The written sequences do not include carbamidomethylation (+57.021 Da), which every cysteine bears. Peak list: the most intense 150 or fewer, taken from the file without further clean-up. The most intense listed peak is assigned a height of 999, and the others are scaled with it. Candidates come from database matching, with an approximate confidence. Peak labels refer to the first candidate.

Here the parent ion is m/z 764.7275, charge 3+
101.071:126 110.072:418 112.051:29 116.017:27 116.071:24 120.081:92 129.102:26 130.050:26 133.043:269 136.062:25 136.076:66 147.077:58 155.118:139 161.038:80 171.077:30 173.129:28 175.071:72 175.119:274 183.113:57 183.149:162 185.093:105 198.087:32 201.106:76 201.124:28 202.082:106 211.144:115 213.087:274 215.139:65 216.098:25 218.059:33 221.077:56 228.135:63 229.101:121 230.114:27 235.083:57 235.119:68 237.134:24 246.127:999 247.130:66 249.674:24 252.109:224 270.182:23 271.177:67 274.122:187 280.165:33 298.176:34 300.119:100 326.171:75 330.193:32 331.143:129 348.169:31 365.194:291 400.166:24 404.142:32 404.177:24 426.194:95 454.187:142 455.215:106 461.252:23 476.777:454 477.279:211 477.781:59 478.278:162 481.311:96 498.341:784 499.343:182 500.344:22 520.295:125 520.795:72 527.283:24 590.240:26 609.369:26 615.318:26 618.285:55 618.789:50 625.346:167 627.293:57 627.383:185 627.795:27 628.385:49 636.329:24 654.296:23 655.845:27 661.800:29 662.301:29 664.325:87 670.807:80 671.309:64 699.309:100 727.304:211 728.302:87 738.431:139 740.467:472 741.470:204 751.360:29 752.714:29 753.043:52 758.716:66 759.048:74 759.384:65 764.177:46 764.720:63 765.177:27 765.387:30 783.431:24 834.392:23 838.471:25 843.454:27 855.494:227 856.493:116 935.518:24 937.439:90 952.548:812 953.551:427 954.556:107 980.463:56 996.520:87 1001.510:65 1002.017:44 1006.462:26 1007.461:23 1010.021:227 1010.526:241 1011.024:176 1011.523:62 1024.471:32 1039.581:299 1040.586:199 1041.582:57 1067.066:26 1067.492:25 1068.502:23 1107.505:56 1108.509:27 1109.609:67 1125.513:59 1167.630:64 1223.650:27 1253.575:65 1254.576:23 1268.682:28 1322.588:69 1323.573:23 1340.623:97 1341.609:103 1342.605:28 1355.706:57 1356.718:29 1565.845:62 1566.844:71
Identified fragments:
175.119	y1 +R
498.341	y4 +PIL
249.674	y4^2
627.383	y5 +E
740.467	y6 +L
855.494	y7 +D
952.548	y8 +P
476.777	y8^2
1039.581	y9 +S
520.295	y9^2
1167.630	y10 +Q
1268.682	y11 +T
1355.706	y12 +S
1565.845	y14 +PI
783.431	y14^2
1010.021	y18^2
274.122	b2 +CL
331.143	b3 +G
590.240	b5 +CV
727.304	b6 +H
937.439	b8 +PI
1024.471	b9 +S
1125.513	b10 +T
1253.575	b11 +Q
627.293	b11^2
1340.623	b12 +S
670.807	b12^2
271.177	y2-17
481.311	y4-17
609.369	y5-18
838.471	y7-17
935.518	y8-17
843.454	y15-17^2
1001.510	y18-17^2
1006.462	b9-18
1107.505	b10-18
618.285	b11-18^2
1322.588	b12-18
1323.573	b12-17
661.800	b12-18^2
662.301	b12-17^2
133.043	a1
246.127	a2
699.309	a6
758.716	p-18^3
764.720	p^3
173.129	internal IS-28
183.113	internal IS-18
183.149	internal PI-28
185.093	internal SP
198.087	internal QS-18
201.124	internal IS
211.144	internal PI
213.087	internal PD
216.098	internal QS
218.059	internal GC
230.114	internal TQ
235.119	internal HP
237.134	internal VH
280.165	internal PIS-18
298.176	internal PIS
300.119	internal SPD
326.171	internal PDL
404.177	internal STQS
454.187	internal GCVH
455.215	internal PDLE
527.283	internal PISTQ
101.071	Imm-Q
110.072	Imm-H
247.130	a2 iso1
477.279	y8^2 iso1
477.781	y8^2 iso2
499.343	y4 iso1
500.344	y4 iso2
520.795	y9^2 iso1
618.789	b11-18^2 iso1
627.795	b11^2 iso1
628.385	y5 iso1
671.309	b12^2 iso1
728.302	b6 iso1
741.470	y6 iso1
759.048	p-18^3 iso1
759.384	p-18^3 iso2
856.493	y7 iso1
953.551	y8 iso1
954.556	y8 iso2
1002.017	y18-17^2 iso1
1007.461	b9-18 iso1
1010.526	y18^2 iso1
1011.024	y18^2 iso2
1011.523	y18^2 iso3
1040.586	y9 iso1
1041.582	y9 iso2
1108.509	b10-18 iso1
1254.576	b11 iso1
1356.718	y12 iso1
1566.844	y14 iso1
What it could be:
* CLGCVHPISTQSPDLEPILR | near certain, 99%
PTMs: only the fixed ones; Formula: C98H162N28O31S2; Theoretical neutral mass: 2291.1402 Da; Precursor mass error: +8.9 ppm

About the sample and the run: Species of origin: Homo sapiens. Sample details: material: urine; extract: strong anion exchange eluate, 1.6 M NaCl, chondroitinase ABC; method: Q Exactive, HCD. The method of fragmentation was HCD.